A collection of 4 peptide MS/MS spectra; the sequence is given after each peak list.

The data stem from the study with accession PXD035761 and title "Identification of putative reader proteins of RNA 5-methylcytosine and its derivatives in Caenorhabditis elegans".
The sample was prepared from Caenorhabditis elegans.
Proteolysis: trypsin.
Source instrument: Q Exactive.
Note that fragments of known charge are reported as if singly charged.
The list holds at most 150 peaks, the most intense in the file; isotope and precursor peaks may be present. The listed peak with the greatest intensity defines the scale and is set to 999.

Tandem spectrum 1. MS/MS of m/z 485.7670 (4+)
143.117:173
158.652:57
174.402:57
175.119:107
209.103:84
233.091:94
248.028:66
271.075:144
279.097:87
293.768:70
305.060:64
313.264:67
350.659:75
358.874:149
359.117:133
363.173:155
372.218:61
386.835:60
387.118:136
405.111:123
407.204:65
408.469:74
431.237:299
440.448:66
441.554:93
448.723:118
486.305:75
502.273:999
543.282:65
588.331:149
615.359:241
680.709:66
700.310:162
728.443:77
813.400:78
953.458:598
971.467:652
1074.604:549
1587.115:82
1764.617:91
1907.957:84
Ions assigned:
| m/z | ion |
|---|---|
| 175.12 | y1 +R |
| 431.24 | y4 +AAN |
| 502.27 | y5 +A |
| 615.36 | y6 +L |
| 728.44 | y7 +I |
| 700.31 | b7 |
| 350.66 | b7²⁺ |
| 813.40 | b8 +L |
| 407.20 | b8²⁺ |
| 971.47 | b10 +TG |
| 448.72 | b9-H2O²⁺ |
| 953.46 | b10-H2O |
| 209.10 | internal-AH |
Candidate: DAHHPAALTGIQILAAANR
ID confidence: probable
Lower-ranked matches: none found
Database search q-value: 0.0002; Order taken from the database: D1-A7, T9-G10, I11-Q12, A16-N18

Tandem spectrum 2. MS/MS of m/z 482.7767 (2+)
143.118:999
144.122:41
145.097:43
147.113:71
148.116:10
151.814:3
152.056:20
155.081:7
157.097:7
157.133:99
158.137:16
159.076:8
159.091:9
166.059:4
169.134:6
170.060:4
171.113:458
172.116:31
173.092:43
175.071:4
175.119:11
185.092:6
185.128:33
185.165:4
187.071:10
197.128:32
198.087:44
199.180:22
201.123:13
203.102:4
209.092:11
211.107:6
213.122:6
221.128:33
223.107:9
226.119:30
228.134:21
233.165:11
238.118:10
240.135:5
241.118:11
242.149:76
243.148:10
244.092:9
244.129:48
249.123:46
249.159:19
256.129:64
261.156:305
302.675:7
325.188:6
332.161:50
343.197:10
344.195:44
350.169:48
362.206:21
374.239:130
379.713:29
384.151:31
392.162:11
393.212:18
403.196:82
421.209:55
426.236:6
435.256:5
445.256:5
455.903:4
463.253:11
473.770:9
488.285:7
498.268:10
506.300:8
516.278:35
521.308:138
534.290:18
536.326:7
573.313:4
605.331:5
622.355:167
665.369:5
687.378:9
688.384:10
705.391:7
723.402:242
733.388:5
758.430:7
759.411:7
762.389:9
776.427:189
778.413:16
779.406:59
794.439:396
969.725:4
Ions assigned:
| m/z | ion |
|---|---|
| 147.11 | y1 +K |
| 261.16 | y2 +N |
| 374.24 | y3 +I |
| 521.31 | y4 +F |
| 622.36 | y5 +T |
| 723.40 | y6 +T |
| 362.21 | y6²⁺ |
| 794.44 | y7 +A |
| 171.11 | b2 +GL |
| 242.15 | b3 +A |
| 343.20 | b4 +T |
| 244.13 | y2-NH3 |
| 605.33 | y5-NH3 |
| 302.68 | y5-H2O²⁺ |
| 705.39 | y6-H2O |
| 776.43 | y7-H2O |
| 445.26 | y8-H2O²⁺ |
| 325.19 | b4-H2O |
| 426.24 | b5-H2O |
| 143.12 | a2 |
| 473.77 | precursor-H2O²⁺ |
| 145.10 | internal-AT-CO |
| 155.08 | internal-AT-H2O |
| 157.13 | internal-LA-CO |
| 173.09 | internal-AT |
| 185.09 | internal-TT-H2O |
| 185.13 | internal-LA |
| 203.10 | internal-TT |
| 221.13 | internal-TF-CO |
| 228.13 | internal-IN |
| 249.12 | internal-TF |
| 332.16 | internal-TTF-H2O |
| 350.17 | internal-TTF |
| 421.21 | internal-ATTF |
| 463.25 | internal-TTFI |
| 144.12 | a2+i |
| 148.12 | y1+i |
| 158.14 | internal-LA-CO+i |
| 172.12 | b2+i |
Candidate: GLATTFINK
ID confidence: secure
Lower-ranked matches: none found
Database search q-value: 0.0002; Order taken from the database: G1-L2

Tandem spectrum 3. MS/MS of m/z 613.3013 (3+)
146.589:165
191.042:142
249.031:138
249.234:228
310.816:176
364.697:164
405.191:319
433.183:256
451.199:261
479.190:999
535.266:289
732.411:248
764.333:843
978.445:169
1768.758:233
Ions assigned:
| m/z | ion |
|---|---|
| 535.27 | y4 |
| 764.33 | y6 +ND |
| 978.45 | y8 +DV |
| 732.41 | b6 |
Candidate: NPFFLIQDVNDMQTR
ID confidence: probable
Lower-ranked matches: none found
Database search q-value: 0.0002; Order taken from the database: N1-I6, D8-V9, N10-D11, M12-R15

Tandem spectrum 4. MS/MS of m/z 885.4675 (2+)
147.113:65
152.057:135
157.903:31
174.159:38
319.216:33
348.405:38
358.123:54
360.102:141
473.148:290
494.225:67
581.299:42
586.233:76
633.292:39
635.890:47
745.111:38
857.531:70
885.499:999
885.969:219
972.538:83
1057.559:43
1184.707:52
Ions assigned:
| m/z | ion |
|---|---|
| 147.11 | y1 +K |
| 857.53 | y8 |
| 972.54 | y9 +D |
| 1184.71 | y11 +LV |
| 358.12 | b3 +[Acetyl]-ADE |
| 473.15 | b4 +D |
| 586.23 | b5 +I |
| 360.10 | internal-DED |
Candidate: [Acetyl]-ADEDILVDGRPLSSLK
ID confidence: probable
Lower-ranked matches: none found
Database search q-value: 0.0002; Order taken from the database: A1-E3, L6-V7, G9-L15